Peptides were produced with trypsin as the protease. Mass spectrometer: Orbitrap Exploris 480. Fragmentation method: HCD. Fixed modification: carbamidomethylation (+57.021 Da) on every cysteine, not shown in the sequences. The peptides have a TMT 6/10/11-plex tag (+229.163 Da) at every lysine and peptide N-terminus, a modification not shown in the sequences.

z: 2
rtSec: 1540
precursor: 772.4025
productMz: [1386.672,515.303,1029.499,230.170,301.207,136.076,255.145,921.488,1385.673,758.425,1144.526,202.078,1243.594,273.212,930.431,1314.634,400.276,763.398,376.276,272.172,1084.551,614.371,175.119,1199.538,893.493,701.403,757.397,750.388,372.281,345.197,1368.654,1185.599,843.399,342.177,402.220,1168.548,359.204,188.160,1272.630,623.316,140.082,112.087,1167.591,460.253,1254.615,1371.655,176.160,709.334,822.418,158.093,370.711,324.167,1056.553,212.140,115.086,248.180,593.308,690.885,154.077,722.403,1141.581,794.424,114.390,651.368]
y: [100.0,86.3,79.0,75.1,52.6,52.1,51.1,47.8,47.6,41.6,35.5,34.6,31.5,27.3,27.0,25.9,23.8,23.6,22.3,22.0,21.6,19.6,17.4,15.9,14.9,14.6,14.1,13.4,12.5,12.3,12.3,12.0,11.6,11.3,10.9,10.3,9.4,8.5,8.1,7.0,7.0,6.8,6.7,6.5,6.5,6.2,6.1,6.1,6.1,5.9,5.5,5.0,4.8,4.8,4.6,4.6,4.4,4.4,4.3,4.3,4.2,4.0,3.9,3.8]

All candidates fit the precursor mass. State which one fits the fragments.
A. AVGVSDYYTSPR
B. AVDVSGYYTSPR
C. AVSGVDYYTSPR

Choose B, AVDVSGYYTSPR. b and y ions matched in the spectrum: 14 for A, 20 for B and 14 for C.

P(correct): 0.99
Matched peaks:
ion	m/z
immonium R-NH3	112.087
immonium Y	136.076
y1-NH3	158.093
y1	175.119
whole tag	230.170
y2-NH3	255.145
y2	272.172
a1	273.212
b1	301.207
y3-NH3	342.177
y3	359.204
a2	372.281
b2	400.276
y4	460.253
b3	515.303
b4	614.371
y5	623.316
b5	701.403
b6	758.425
precursor-H2O++	763.398
y7	843.399
a7	893.493
b7	921.488
y8	930.431
y9	1029.499
a8	1056.553
b8	1084.551
y10	1144.526
b9-H2O	1167.591
b9	1185.599
y11	1243.594
b10-H2O	1254.615
b10	1272.630